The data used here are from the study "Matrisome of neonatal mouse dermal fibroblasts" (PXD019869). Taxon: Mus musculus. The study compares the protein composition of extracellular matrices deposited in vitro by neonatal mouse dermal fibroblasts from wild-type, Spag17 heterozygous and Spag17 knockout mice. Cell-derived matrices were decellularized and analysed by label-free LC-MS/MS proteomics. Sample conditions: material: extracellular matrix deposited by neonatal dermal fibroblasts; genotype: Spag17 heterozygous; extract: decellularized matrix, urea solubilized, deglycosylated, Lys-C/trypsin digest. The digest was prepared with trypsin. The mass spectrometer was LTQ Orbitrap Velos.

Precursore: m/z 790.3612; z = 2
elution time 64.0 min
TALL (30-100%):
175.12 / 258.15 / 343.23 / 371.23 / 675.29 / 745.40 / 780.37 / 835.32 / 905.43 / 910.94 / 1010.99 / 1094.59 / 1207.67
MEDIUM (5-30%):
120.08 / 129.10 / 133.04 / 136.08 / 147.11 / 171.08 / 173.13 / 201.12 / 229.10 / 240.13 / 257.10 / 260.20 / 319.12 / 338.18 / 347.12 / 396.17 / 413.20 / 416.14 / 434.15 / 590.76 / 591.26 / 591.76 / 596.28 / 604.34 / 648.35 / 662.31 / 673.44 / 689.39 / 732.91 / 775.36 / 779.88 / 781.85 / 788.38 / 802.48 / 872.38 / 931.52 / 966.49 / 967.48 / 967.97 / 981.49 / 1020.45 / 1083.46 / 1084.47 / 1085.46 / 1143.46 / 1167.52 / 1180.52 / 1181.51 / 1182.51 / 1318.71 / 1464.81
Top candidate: C(pyrocam)LRFDC(cam)PPNYVR (medium)
Neutral mass: 1578.708 Da
Peak identities: [(120.08, "imm. F"), (133.04, "imm. C(cam)"), (136.08, "imm. Y"), (175.12, "y1"), (229.10, "a2"), (257.10, "b2"), (396.17, "b3-NH3"), (413.20, "b3"), (648.35, "y5"), (662.31, "y10++"), (675.29, "b5"), (745.40, "y6"), (781.85, "precursor-NH3++"), (835.32, "b6"), (905.43, "y7"), (1020.45, "y8"), (1143.46, "b9"), (1167.52, "y9")]